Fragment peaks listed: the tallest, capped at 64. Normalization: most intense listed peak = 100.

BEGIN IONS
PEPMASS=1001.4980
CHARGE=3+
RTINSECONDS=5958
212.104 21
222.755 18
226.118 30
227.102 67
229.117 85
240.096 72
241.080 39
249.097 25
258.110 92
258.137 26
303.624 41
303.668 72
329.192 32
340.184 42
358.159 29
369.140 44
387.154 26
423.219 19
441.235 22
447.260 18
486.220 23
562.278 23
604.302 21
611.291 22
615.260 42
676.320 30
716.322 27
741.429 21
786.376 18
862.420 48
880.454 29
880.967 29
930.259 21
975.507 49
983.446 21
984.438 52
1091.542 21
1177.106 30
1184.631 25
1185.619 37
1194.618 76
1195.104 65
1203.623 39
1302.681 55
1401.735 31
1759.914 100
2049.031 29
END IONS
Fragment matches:
1759.91 y15
229.12 b2
1194.62 y21²⁺
227.10 int(EP)
1302.68 y11
975.51 y8
862.42 y7
340.18 int(PEL)
615.26 b5
1203.62 y10
1185.62 y10-H2O
1401.74 y12
676.32 y6
358.16 b3
880.45 y15²⁺
2049.03 y18
562.28 y5
486.22 b4
441.24 int(PELT)
212.10 int(PN)
447.26 y4
Proposed peptides:
1. VEEQEPELTSTPNFVVEVIK(+58.01)NDDGKK (confidence 75%)

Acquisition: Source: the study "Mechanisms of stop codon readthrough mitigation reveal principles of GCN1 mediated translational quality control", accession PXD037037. The study covers Caenorhabditis elegans and Homo sapiens. Digestion of the proteins employed trypsin. Which instrument and fragmentation? Q Exactive HF and HCD.